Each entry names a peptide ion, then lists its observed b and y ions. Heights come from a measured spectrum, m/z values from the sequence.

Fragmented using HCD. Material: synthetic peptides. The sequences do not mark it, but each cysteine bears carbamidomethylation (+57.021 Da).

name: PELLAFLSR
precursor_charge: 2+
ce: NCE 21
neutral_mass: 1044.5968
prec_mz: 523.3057
│ mass/charge │ rel_int % │ annotation │
│ 175.119 │ 3 │ y1 │
│ 227.103 │ 96 │ b2 │
│ 262.151 │ 11 │ y2 │
│ 340.187 │ 62 │ b3 │
│ 375.235 │ 11 │ y3 │
│ 453.271 │ 39 │ b4 │
│ 522.303 │ 51 │ y4 │
│ 524.308 │ 39 │ b5 │
│ 593.341 │ 81 │ y5 │
│ 671.376 │ 7 │ b6 │
│ 706.425 │ 67 │ y6 │
│ 784.460 │ 6 │ b7 │
│ 819.509 │ 100 │ y7 │
│ 948.551 │ 23 │ y8 │

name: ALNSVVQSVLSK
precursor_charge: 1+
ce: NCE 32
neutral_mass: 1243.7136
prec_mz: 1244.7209
│ mass/charge │ rel_int % │ annotation │
│ 185.128 │ 7 │ b2 │
│ 234.145 │ 19 │ y2 │
│ 299.171 │ 21 │ b3 │
│ 347.229 │ 29 │ y3 │
│ 386.203 │ 47 │ b4 │
│ 446.297 │ 27 │ y4 │
│ 485.272 │ 92 │ b5 │
│ 533.329 │ 88 │ y5 │
│ 584.340 │ 77 │ b6 │
│ 661.388 │ 100 │ y6 │
│ 712.399 │ 37 │ b7 │
│ 760.456 │ 100 │ y7 │
│ 799.431 │ 58 │ b8 │
│ 859.525 │ 10 │ y8 │
│ 898.499 │ 22 │ b9 │
│ 946.557 │ 20 │ y9 │
│ 1011.583 │ 20 │ b10 │
│ 1060.600 │ 14 │ y10 │
│ 1098.615 │ 8 │ b11 │

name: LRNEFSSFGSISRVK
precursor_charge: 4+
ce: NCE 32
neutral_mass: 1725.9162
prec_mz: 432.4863
│ mass/charge │ rel_int % │ annotation │
│ 147.113 │ 13 │ y1 │
│ 246.181 │ 3 │ y2 │
│ 257.143 │ 8 │ b4(2+) │
│ 270.192 │ 6 │ b2 │
│ 298.512 │ 3 │ y8(3+) │
│ 301.703 │ 4 │ y5(2+) │
│ 330.677 │ 3 │ b5(2+) │
│ 345.219 │ 7 │ y6(2+) │
│ 373.730 │ 33 │ y7(2+) │
│ 384.235 │ 18 │ b3 │
│ 402.282 │ 5 │ y3 │
│ 447.264 │ 37 │ y8(2+) │
│ 489.314 │ 52 │ y4 │
│ 490.780 │ 24 │ y9(2+) │
│ 513.278 │ 100 │ b4 │
│ 534.296 │ 33 │ y10(2+) │
│ 602.398 │ 26 │ y5 │
│ 607.830 │ 3 │ y11(2+) │
│ 660.346 │ 23 │ b5 │
│ 689.430 │ 26 │ y6 │
│ 746.452 │ 94 │ y7 │
│ 834.410 │ 4 │ b7 │
│ 893.520 │ 14 │ y8 │
│ 980.552 │ 5 │ y9 │

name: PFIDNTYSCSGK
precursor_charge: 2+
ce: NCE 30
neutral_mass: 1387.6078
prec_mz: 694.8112
│ mass/charge │ rel_int % │ annotation │
│ 147.113 │ 39 │ y1 │
│ 204.134 │ 16 │ y2 │
│ 245.128 │ 100 │ b2 │
│ 291.166 │ 12 │ y3 │
│ 358.213 │ 14 │ b3 │
│ 451.197 │ 15 │ y4 │
│ 473.239 │ 19 │ b4 │
│ 538.229 │ 33 │ y5 │
│ 587.282 │ 17 │ b5 │
│ 688.330 │ 13 │ b6 │
│ 701.292 │ 19 │ y6 │
│ 916.383 │ 37 │ y8 │
│ 1031.410 │ 64 │ y9 │
│ 1144.494 │ 76 │ y10 │
│ 1291.562 │ 25 │ y11 │

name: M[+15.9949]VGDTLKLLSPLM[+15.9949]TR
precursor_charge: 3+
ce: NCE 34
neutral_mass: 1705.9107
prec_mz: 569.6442
│ mass/charge │ rel_int % │ annotation │
│ 175.119 │ 23 │ y1 │
│ 247.111 │ 18 │ b2 │
│ 276.167 │ 4 │ y2 │
│ 304.133 │ 11 │ b3 │
│ 317.173 │ 49 │ y5(2+) │
│ 360.689 │ 14 │ y6(2+) │
│ 419.159 │ 6 │ b4 │
│ 423.202 │ 14 │ y3 │
│ 520.207 │ 4 │ b5 │
│ 536.286 │ 17 │ y4 │
│ 537.821 │ 9 │ y9(2+) │
│ 586.323 │ 5 │ b11(2+) │
│ 633.339 │ 82 │ y5 │
│ 720.371 │ 100 │ y6 │
│ 730.911 │ 25 │ y13(2+) │
│ 761.386 │ 9 │ b7 │
│ 780.445 │ 11 │ y14(2+) │
│ 833.455 │ 65 │ y7 │
│ 874.470 │ 12 │ b8 │
│ 946.539 │ 34 │ y8 │
│ 1074.634 │ 10 │ y9 │

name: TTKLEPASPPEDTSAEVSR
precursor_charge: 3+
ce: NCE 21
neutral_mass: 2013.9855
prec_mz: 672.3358
│ mass/charge │ rel_int % │ annotation │
│ 203.103 │ 1 │ b2 │
│ 262.151 │ 2 │ y2 │
│ 361.219 │ 1 │ y3 │
│ 375.193 │ 2 │ y7(2+) │
│ 414.727 │ 2 │ b8(2+) │
│ 444.282 │ 1 │ b4 │
│ 463.253 │ 4 │ b9(2+) │
│ 490.262 │ 2 │ y4 │
│ 545.754 │ 2 │ y10(2+) │
│ 561.299 │ 4 │ y5 │
│ 573.324 │ 8 │ b5 │
│ 576.301 │ 2 │ b11(2+) │
│ 594.281 │ 100 │ y11(2+) │
│ 633.814 │ 1 │ b12(2+) │
│ 637.797 │ 10 │ y12(2+) │
│ 648.331 │ 4 │ y6 │
│ 684.338 │ 2 │ b13(2+) │
│ 721.842 │ 8 │ y14(2+) │
│ 727.854 │ 1 │ b14(2+) │
│ 741.414 │ 6 │ b7 │
│ 749.379 │ 3 │ y7 │
│ 763.373 │ 2 │ b15(2+) │
│ 828.446 │ 33 │ b8 │
│ 864.406 │ 3 │ y8 │
│ 993.448 │ 2 │ y9 │
│ 1090.501 │ 10 │ y10 │
│ 1187.554 │ 2 │ y11 │

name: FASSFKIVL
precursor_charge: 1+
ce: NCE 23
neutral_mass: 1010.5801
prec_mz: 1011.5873
│ mass/charge │ rel_int % │ annotation │
│ 393.177 │ 1 │ b4 │
│ 472.349 │ 8 │ y4 │
│ 540.245 │ 9 │ b5 │
│ 619.418 │ 2 │ y5 │
│ 668.340 │ 24 │ b6 │
│ 706.450 │ 2 │ y6 │
│ 781.424 │ 96 │ b7 │
│ 793.482 │ 3 │ y7 │
│ 880.493 │ 100 │ b8 │